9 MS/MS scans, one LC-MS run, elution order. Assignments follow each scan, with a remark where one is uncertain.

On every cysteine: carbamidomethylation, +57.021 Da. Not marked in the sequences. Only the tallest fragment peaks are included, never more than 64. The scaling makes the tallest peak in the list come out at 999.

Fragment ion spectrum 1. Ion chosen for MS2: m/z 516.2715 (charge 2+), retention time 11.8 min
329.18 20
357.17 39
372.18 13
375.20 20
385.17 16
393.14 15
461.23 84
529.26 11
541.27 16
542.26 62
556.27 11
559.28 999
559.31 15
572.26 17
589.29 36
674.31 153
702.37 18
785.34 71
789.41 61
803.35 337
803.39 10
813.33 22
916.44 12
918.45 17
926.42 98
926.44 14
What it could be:
* LESIQAENK	0.90
Theoretical neutral mass: 1030.5295 Da
Mass error: -1.0 ppm
Share of listed intensity explained: 11%
Fragment annotation: y3-H2O 372.18; y4 461.23; y5-NH3 572.26; y5 589.29; y6 702.37; y7 789.41; y8 918.45
Probable co-eluting peptide: NIEDPSAER (2+), giving y3 375.20; y5 559.28; y6 674.31; y7 803.35; y8 916.44

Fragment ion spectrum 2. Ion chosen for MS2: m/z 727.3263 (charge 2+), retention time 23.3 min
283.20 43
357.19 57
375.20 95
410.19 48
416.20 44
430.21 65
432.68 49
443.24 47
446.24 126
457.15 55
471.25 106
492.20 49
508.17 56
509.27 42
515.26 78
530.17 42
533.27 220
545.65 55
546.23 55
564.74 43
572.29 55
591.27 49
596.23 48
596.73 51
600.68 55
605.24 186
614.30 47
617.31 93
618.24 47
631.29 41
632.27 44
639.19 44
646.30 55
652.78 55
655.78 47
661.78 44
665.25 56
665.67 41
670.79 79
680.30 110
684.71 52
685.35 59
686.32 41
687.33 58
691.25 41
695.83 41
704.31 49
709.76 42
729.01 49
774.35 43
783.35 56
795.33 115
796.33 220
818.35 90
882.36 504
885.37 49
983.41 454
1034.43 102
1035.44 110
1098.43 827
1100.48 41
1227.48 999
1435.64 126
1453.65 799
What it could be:
* LLEDTSDM[Oxidation]SAAER	0.99
Theoretical neutral mass: 1452.6402 Da
Mass error: -1.5 ppm
Share of listed intensity explained: 68%
Fragment annotation: y3-H2O 357.19; y3 375.20; y8-H2O^2+ 432.68; y4 446.24; b4 471.25; y5-H2O 515.26; y5 533.27; b5 572.29; y11-H2O^2+ 605.24; y12-H2O^2+ 661.78; y12^2+ 670.79; y6 680.30; b7 774.35; y7 795.33; y8 882.36; y9 983.41; y10-CH4SO 1034.43; y10-CH4SO M+1 1035.44; y10 1098.43; y11 1227.48; parent 1453.65

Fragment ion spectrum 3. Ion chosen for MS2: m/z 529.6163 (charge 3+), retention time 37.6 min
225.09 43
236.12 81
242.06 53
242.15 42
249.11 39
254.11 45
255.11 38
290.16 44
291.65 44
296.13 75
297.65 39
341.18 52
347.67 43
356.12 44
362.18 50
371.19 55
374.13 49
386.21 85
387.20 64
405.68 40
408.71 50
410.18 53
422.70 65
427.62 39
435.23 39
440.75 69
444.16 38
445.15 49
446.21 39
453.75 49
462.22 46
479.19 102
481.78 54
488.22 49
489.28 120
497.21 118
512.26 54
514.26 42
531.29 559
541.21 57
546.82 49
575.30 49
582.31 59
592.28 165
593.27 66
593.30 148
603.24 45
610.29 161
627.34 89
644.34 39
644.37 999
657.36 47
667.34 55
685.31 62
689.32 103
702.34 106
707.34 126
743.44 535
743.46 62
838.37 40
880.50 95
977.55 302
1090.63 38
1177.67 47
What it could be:
* NSAHSLPHVLGAIDR	0.99
Theoretical neutral mass: 1585.8325 Da
Mass error: -3.4 ppm
Share of listed intensity explained: 67%
Fragment annotation: int(LGA) 242.15; b3-H2O 255.11; int(SAH) 296.13; y3-NH3 386.21; b4 410.18; b8^2+ 422.70; int(HSLP) 435.23; y8^2+ 440.75; b5-H2O 479.19; y9^2+ 489.28; b5 497.21; y5-NH3 514.26; y5 531.29; b6-H2O 592.28; b6-NH3 593.27; b6 610.29; y6-NH3 627.34; y6 644.37; b7-H2O 689.32; b7 707.34; y7 743.44; y8 880.50; y9 977.55; y10 1090.63; y11 1177.67

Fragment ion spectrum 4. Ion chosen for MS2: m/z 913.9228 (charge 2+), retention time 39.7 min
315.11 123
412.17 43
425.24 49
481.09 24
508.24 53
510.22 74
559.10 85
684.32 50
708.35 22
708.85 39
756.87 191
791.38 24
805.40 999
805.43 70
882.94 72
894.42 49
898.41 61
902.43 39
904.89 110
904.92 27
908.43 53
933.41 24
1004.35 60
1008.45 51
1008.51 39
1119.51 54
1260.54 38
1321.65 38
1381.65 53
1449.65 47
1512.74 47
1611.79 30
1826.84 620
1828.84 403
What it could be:
* CGPPPPVNNADTVEMTK	0.90
Theoretical neutral mass: 1825.8339 Da
Mass error: -1.5 ppm
Share of listed intensity explained: 60%
Fragment annotation: b3 315.11; b4 412.17; y4 508.24; y6 708.35; y14^2+ 756.87; y15^2+ 805.40; y8 894.42; parent-H2O^2+ 904.92; b9 933.41; y9 1008.45; y14 1512.74; parent 1826.84

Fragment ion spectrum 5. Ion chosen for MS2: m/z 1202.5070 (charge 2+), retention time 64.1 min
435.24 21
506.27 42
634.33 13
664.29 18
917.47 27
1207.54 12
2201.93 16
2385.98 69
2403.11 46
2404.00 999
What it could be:
* SDYQGLTCGSEECPWQAM[Oxidation]LR	0.90
Theoretical neutral mass: 2402.9930 Da
Mass error: +2.7 ppm
Share of listed intensity explained: 90%
Fragment annotation: y3 435.24; y4 506.27; y5 634.33; b6 664.29; y7 917.47; y18 2201.93; parent 2404.00

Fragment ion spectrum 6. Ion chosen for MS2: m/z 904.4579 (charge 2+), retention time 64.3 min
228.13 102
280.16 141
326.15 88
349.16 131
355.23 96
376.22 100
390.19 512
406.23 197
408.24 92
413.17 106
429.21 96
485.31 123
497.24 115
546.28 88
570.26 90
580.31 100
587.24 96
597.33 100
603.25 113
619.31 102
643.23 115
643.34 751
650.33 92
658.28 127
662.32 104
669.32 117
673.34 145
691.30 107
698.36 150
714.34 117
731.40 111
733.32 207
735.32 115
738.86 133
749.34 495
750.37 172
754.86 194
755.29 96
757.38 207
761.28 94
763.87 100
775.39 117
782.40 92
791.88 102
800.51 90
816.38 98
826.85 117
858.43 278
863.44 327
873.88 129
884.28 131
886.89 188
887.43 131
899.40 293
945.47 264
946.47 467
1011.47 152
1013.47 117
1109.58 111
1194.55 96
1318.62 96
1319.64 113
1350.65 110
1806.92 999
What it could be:
* NLYVMEISTNPGVDQK	0.90
Theoretical neutral mass: 1806.8822 Da
Mass error: +10.5 ppm
Share of listed intensity explained: 28%
Fragment annotation: b2 228.13; int(LYV) 376.22; y3 390.19; y5 546.28; y6 643.34; b6-NH3 733.32; y7 757.38; y8 858.43; b7 863.44; y9 945.47; y12 1318.62; b12 1319.64

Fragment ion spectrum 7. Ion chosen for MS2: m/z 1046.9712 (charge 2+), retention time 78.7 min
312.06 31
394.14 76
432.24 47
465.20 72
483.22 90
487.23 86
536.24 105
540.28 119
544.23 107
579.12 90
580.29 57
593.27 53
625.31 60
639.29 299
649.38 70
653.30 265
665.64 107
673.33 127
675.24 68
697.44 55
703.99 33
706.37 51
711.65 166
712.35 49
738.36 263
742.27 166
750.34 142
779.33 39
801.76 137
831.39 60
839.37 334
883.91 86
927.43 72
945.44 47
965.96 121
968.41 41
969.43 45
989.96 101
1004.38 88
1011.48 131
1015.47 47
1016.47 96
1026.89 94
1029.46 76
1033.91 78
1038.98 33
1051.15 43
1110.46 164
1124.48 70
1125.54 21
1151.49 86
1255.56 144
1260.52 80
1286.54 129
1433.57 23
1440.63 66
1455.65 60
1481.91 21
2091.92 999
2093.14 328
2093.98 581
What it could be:
* M[Oxidation]YTQLWENSWVYDDVK	0.90
Theoretical neutral mass: 2091.9248 Da
Mass error: +1.5 ppm
Share of listed intensity explained: 23%
Fragment annotation: b3-H2O 394.14; int(NSWV) 487.23; y5 639.29; b5 653.30; y6 738.36; b6 839.37; b7 968.41; y8 1011.48; y9 1125.54; b9-H2O 1151.49; y11 1440.63

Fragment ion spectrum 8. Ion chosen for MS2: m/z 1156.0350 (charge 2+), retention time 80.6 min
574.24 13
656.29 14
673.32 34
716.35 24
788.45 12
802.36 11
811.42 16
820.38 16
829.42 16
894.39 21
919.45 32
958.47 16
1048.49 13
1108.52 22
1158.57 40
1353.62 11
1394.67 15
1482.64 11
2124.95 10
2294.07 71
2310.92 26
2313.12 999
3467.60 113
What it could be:
* SVVDSLDIENMTIEDDYAGPK	0.90
Theoretical neutral mass: 2310.0573 Da
Mass error: -0.8 ppm
Share of listed intensity explained: 9%
Fragment annotation: b7 716.35; b8-H2O 811.42; b8 829.42; y8 894.39; b9 958.47; y10 1108.52; y12 1353.62; y13 1482.64; y19 2124.95

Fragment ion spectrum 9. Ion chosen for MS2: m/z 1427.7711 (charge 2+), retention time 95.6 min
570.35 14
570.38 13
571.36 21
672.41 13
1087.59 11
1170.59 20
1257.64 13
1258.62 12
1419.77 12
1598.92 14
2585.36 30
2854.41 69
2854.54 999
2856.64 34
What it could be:
* GLVPTLEYTINVIALSPEGESTPVVQK	0.60
Fragment annotation: y5 570.35; b10 1087.59; y11 1170.59; y12 1257.64; y24 2585.36; parent 2854.54

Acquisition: Peptides were generated by digestion with trypsin. Measurements were performed with timsTOF Pro as the instrument.